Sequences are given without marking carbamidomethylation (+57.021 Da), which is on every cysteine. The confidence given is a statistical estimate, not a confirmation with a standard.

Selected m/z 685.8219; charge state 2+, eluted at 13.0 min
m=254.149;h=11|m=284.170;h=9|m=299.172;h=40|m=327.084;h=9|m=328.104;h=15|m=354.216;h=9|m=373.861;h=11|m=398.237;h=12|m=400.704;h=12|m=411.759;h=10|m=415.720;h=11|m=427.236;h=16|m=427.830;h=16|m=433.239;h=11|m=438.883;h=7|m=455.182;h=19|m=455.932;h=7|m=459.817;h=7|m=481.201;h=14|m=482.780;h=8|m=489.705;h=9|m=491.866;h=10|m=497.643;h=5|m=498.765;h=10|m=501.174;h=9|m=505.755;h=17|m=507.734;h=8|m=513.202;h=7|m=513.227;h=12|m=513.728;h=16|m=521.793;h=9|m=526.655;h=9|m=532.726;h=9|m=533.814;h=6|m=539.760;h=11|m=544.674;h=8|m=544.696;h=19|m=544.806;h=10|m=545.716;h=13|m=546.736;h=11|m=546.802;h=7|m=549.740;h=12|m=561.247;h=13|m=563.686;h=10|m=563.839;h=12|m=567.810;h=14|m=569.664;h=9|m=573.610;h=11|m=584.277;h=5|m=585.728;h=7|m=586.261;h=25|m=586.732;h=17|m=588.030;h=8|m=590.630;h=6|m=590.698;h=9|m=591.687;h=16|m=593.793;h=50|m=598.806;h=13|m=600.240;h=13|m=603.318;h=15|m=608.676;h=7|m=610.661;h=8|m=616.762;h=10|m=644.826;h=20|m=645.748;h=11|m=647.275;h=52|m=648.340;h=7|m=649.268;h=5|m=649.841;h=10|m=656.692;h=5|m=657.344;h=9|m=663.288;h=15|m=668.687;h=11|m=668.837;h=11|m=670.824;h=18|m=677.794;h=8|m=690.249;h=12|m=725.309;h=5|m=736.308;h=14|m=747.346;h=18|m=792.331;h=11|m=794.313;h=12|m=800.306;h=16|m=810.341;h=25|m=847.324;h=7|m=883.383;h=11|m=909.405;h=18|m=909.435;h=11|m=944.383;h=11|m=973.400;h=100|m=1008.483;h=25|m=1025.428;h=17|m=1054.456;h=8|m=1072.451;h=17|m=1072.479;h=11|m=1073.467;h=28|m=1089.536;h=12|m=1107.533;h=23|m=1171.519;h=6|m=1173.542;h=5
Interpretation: AQVVYYSEM[Oxidation]HK
Probability correct: 0.99
Modified residues: oxidation on M9
Elemental formula: C61H91N15O19S
Intensity explained: 21%
Bond coverage: 6 of 10
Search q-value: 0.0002
Protein: Bridging integrator 3 (BIN3, Q08DY1)
Precursor neutral mass: 1369.629 Da
Residues the ladder does not order: A1-Q2, S7-M9, H10-K11
Fragment annotation:
284.17	y2
299.17	b3
398.24	b4
647.28	y5
792.33	y6-H2O
810.34	y6
909.41	y7-CH4SO
973.40	y7
1054.46	y8-H2O
1072.48	y8
1171.52	y9

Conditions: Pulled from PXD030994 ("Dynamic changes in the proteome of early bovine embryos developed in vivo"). The origin of the sample is Bos taurus. The sample: strain: Holstein (donor dams); material: pooled embryos; setting: developed in vivo; time: blastocyst. Digested with trypsin. The experiment used timsTOF Pro as its mass spectrometer.